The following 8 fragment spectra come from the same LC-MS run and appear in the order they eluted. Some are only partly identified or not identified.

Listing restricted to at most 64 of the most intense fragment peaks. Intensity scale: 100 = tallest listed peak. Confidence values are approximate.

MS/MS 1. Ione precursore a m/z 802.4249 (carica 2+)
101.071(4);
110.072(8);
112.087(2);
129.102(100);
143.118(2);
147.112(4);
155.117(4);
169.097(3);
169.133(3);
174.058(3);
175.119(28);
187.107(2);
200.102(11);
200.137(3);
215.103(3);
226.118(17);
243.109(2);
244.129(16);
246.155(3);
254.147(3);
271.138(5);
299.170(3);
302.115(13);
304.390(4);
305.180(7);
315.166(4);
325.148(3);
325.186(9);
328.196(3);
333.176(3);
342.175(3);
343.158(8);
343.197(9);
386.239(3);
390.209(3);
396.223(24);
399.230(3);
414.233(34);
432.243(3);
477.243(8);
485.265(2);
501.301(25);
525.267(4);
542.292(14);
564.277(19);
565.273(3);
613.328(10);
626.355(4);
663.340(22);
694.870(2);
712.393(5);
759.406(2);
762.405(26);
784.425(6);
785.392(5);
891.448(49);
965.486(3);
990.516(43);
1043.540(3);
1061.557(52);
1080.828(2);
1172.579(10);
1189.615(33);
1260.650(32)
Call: VDKAQAVEVVSSSQR as its M+1 isotope
How sure: 99%
Molecular formula: C66H115N21O25
Bonds covered: 12 of 14
Protein match: PsbP C-terminal domain-containing protein (PCOR1329_LOCUS35069, A0ABN9T358)
Neutral mass: 1602.835 Da (M+1 peak)
Marked peaks:
- Imm-Q, 101.071
- Imm-R-NH3, 112.087
- y1, 175.119
- a2, 187.107
- int AQ, 200.102
- int KA, 200.137
- b2, 215.103
- int DK, 244.129
- int AQA, 271.138
- int QAV, 299.170
- int DKA, 315.166
- b3-H2O, 325.186
- int KAQ, 328.196
- b3, 343.197
- a4, 386.239
- y3, 390.209
- b4-H2O, 396.223
- b4, 414.233
- y4, 477.243
- b5-NH3, 525.267
- b5, 542.292
- y5, 564.277
- b6, 613.328
- y6, 663.340
- y13++, 694.870
- b7, 712.393
- y7, 762.405
- y8, 891.448
- y9, 990.516
- y10-H2O, 1043.540
- y10, 1061.557
- y11-NH3, 1172.579
- y11, 1189.615
- y12, 1260.650

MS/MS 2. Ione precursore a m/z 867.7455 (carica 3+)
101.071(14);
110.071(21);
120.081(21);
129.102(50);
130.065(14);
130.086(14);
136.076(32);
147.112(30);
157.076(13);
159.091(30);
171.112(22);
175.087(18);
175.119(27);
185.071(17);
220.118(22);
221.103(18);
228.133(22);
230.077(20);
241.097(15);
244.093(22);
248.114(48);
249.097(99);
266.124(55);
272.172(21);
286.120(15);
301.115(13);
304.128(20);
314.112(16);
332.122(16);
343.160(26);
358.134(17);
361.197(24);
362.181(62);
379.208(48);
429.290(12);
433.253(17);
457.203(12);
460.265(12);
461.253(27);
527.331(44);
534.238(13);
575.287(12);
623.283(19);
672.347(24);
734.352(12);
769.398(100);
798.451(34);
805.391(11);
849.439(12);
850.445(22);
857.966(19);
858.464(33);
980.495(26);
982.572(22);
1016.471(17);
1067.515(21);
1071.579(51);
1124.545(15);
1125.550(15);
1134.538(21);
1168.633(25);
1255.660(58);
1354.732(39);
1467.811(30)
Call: IGGDQVWAYNEDKGSPNPPGQGWK as its M+1 isotope
How sure: 80%
Other contenders: IGGDQVWAYN(deam)EDKGSPNPPGQGWK (confidence 10%)
The extra dalton could be deamidation or an isotope peak.
Neutral mass: 2600.215 Da (M+1 peak)
Marked peaks for the leading candidate:
- Imm-Q, 101.071
- y1-H2O, 129.102
- y1-NH3, 130.086
- Imm-Y, 136.076
- y1, 147.112
- Imm-W, 159.091
- b2, 171.112
- b3, 228.133
- int GGD, 230.077
- int GDQ, 301.115
- b4, 343.160
- int GGDQ, 358.134
- y5, 575.287
- y6, 672.347
- y7, 769.398
- y9, 980.495
- y10, 1067.515
- y11, 1124.545
- y11 isotope, 1125.550

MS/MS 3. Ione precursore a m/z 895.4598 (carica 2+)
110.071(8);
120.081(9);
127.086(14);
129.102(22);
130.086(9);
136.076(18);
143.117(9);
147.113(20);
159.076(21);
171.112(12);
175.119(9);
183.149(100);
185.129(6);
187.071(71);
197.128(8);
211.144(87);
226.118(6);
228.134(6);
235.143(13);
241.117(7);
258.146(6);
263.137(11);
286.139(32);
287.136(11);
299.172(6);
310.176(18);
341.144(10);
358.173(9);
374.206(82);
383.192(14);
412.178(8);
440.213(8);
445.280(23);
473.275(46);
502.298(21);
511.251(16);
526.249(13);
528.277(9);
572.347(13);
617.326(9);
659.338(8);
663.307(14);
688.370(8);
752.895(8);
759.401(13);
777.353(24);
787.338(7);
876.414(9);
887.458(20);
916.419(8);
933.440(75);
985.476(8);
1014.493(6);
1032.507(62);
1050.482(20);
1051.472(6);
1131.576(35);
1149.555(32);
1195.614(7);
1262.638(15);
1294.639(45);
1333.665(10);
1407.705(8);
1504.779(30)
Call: DAVPIYVVGVNHSEYK
How sure: 75%
Neutral mass: 1788.905 Da
Marked peaks:
- Imm-H, 110.071
- y1-H2O, 129.102
- y1-NH3, 130.086
- Imm-Y, 136.076
- int AV-CO, 143.117
- y1, 147.113
- a2, 159.076
- int AV, 171.112
- int PI-CO, 183.149
- b2, 187.071
- int VP, 197.128
- int PI, 211.144
- int YV-CO, 235.143
- a3, 258.146
- int YV, 263.137
- b3, 286.139
- y2, 310.176
- int PIY, 374.206
- b4, 383.192
- int VPIY, 473.275
- y4, 526.249
- b6, 659.338
- y5, 663.307
- y13++, 752.895
- y6, 777.353
- y7, 876.414
- y8-NH3, 916.419
- y8, 933.440
- y9-H2O, 1014.493
- y9, 1032.507
- y10, 1131.576
- y11, 1294.639
- y13, 1504.779

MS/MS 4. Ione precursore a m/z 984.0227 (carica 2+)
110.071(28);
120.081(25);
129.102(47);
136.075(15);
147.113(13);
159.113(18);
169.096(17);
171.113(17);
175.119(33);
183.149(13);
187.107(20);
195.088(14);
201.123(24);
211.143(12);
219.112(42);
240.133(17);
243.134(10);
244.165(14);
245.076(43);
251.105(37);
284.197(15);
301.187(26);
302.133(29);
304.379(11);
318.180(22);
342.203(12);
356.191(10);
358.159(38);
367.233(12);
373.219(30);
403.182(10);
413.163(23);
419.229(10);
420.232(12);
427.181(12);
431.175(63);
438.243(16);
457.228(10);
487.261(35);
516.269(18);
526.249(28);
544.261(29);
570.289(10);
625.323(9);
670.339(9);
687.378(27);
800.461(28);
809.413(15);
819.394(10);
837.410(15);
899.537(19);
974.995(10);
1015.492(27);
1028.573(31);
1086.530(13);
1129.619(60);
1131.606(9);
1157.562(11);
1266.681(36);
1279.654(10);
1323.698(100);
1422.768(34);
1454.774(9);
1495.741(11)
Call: SVDELVGHTEVLTVNPTR as its M+1 isotope
How sure: 99%
Molecular formula: C84H140N24O30
Bonds covered: 14 of 17
Neutral mass: 1966.031 Da (M+1 peak)
Marked peaks:
- Imm-H, 110.071
- a2, 159.113
- b2-H2O, 169.096
- y1, 175.119
- b2, 187.107
- int GH, 195.088
- int TV, 201.123
- int EL, 243.134
- int DE, 245.076
- b3, 302.133
- int ELV, 342.203
- y3-NH3, 356.191
- int DEL, 358.159
- y3, 373.219
- a4, 403.182
- b4-H2O, 413.163
- b4, 431.175
- int VDEL, 457.228
- y4, 487.261
- a5, 516.269
- b5-H2O, 526.249
- b5, 544.261
- b6-H2O, 625.323
- y6, 687.378
- y7, 800.461
- a8, 809.413
- b8-H2O, 819.394
- b8, 837.410
- y8, 899.537
- precursor-NH3++, 974.995
- y9, 1028.573
- y10, 1129.619
- y11, 1266.681
- b12, 1279.654
- y12, 1323.698
- y13, 1422.768

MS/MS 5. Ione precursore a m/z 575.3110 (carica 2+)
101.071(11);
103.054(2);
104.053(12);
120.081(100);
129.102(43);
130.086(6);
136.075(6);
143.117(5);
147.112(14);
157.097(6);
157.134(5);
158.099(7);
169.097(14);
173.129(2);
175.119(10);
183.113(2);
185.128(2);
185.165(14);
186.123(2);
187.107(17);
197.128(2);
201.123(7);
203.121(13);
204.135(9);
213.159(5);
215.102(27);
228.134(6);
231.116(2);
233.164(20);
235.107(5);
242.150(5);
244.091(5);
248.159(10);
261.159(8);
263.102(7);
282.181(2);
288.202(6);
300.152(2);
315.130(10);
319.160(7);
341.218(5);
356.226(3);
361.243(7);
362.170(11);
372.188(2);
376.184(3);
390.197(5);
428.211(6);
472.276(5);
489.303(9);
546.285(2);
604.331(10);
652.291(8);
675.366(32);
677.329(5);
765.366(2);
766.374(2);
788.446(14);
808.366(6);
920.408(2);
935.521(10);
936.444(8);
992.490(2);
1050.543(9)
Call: no confident match
Neutral mass: 1148.607 Da

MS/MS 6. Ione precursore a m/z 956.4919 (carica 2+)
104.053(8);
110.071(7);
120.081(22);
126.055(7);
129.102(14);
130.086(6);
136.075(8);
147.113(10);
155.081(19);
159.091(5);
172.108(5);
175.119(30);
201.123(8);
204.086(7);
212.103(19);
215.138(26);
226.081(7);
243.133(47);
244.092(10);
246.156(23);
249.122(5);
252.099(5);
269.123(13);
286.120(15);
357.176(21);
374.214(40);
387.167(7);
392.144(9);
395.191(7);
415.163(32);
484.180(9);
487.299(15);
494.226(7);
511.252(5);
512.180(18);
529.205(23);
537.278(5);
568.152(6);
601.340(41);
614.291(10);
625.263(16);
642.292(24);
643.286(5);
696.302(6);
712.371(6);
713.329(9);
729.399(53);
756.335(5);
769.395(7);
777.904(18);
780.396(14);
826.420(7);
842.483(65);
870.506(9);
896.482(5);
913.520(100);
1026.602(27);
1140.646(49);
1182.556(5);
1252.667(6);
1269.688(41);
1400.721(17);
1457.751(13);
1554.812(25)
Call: IENPGMENLALQNIQAR as its M+1 isotope
How sure: 99%
Molecular formula: C80H135N25O27S
Bonds covered: 15 of 16
Protein match: Glutamine-dependent NAD(+) synthetase (PCOR1329_LOCUS68531, A0ABN9WQX5)
Neutral mass: 1910.969 Da (M+1 peak)
Marked peaks:
- Imm-M, 104.053
- int PG, 155.081
- y1, 175.119
- int NP, 212.103
- a2, 215.138
- int EN-H2O, 226.081
- b2, 243.133
- int EN, 244.092
- y2, 246.156
- int NPG, 269.123
- int PGM, 286.120
- b3, 357.176
- y3, 374.214
- int PGME, 415.163
- y4, 487.299
- b5-NH3, 494.226
- b5, 511.252
- int PGMEN, 529.205
- y5, 601.340
- a6, 614.291
- b6-NH3, 625.263
- b6, 642.292
- y6-NH3, 712.371
- y6, 729.399
- y14-NH3++, 769.395
- y14++, 777.904
- y15-NH3++, 826.420
- y7, 842.483
- y8, 913.520
- y9, 1026.602
- y10, 1140.646
- y11-NH3, 1252.667
- y11, 1269.688
- y12, 1400.721
- y13, 1457.751
- y14, 1554.812

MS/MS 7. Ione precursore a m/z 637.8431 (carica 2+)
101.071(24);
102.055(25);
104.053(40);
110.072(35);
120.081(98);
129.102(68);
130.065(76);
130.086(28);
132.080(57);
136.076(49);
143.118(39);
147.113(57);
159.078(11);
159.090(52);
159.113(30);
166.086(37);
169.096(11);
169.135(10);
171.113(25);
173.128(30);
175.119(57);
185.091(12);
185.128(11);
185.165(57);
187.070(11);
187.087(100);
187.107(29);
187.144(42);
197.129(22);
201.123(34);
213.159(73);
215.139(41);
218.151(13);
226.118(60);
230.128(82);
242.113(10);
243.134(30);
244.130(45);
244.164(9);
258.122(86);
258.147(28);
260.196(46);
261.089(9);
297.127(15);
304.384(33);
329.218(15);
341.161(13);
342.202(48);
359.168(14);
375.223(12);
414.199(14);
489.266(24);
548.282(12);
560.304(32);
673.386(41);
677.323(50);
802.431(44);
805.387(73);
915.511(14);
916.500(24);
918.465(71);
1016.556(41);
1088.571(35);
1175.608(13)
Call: AWTLEIANDIK as its M+1 isotope
How sure: 99%
Molecular formula: C58H92N14O18
Bonds covered: 9 of 10
Protein match: Dynein light chain (PCOR1329_LOCUS83037, A0ABN9YAJ3)
Neutral mass: 1273.672 Da (M+1 peak)
Marked peaks:
- Imm-E, 102.055
- y1-H2O, 129.102
- y1-NH3, 130.086
- y1, 147.113
- Imm-W, 159.090
- a2, 230.128
- b2, 258.122
- y2, 260.196
- b3-H2O, 341.161
- b3, 359.168
- y3, 375.223
- int IAND, 414.199
- y4, 489.266
- y5, 560.304
- y6, 673.386
- y7, 802.431
- y8, 915.511
- y9, 1016.556

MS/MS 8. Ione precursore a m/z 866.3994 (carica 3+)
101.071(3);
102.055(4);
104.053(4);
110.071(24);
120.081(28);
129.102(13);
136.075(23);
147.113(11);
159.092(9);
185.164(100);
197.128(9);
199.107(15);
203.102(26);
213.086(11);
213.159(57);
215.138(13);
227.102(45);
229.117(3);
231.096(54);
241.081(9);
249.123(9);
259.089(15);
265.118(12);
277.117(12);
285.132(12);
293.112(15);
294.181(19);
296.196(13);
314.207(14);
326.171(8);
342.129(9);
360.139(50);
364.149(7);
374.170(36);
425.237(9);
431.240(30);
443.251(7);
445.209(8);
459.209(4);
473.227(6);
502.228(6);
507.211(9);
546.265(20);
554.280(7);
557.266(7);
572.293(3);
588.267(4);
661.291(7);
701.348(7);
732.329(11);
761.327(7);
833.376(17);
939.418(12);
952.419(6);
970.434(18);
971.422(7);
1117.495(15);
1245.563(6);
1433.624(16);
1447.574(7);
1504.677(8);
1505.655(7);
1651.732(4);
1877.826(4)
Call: VLTEEFPEFAGMQFHTADDHFK as its M+1 isotope
How sure: 99%
Molecular formula: C119H166N28O36S
Bonds covered: 18 of 21
Protein match: Tudor-knot domain-containing protein (PCOR1329_LOCUS38817, A0ABN9TGN2)
Neutral mass: 2596.176 Da (M+1 peak)
Marked peaks:
- Imm-Q, 101.071
- Imm-E, 102.055
- Imm-M, 104.053
- Imm-H, 110.071
- Imm-F, 120.081
- y1-H2O, 129.102
- y1, 147.113
- a2, 185.164
- int LT-H2O, 197.128
- int PE-CO, 199.107
- int TE-CO, 203.102
- int TE-H2O, 213.086
- b2, 213.159
- int LT, 215.138
- int PE, 227.102
- int TE, 231.096
- int EF-CO, 249.123
- int EF, 277.117
- int FH, 285.132
- y2, 294.181
- b3-H2O, 296.196
- b3, 314.207
- int TEE-H2O, 342.129
- int TEE, 360.139
- int EFP, 374.170
- b4-H2O, 425.237
- y3, 431.240
- b4, 443.251
- int PEFA, 445.209
- int LTEE, 473.227
- int PEFAG, 502.228
- int TEEF, 507.211
- y4, 546.265
- b5-H2O, 554.280
- b5, 572.293
- y5, 661.291
- b6-H2O, 701.348
- y6, 732.329
- y7, 833.376
- y16++, 939.418
- y8-H2O, 952.419
- y8, 970.434
- y9, 1117.495
- y10, 1245.563
- y12, 1433.624
- y13, 1504.677
- y14, 1651.732
- y16, 1877.826

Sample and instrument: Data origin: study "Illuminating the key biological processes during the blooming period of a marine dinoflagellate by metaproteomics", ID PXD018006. The sample originates from Prorocentrum donghaiense. Experimental condition: material: cells (field phytoplankton); setting: coastal sea, dinoflagellate bloom area; extract: tryptic peptides, high-pH reversed-phase fraction. Cleaved with trypsin. For these measurements the instrument was Q Exactive HF and fragmentation was done by HCD.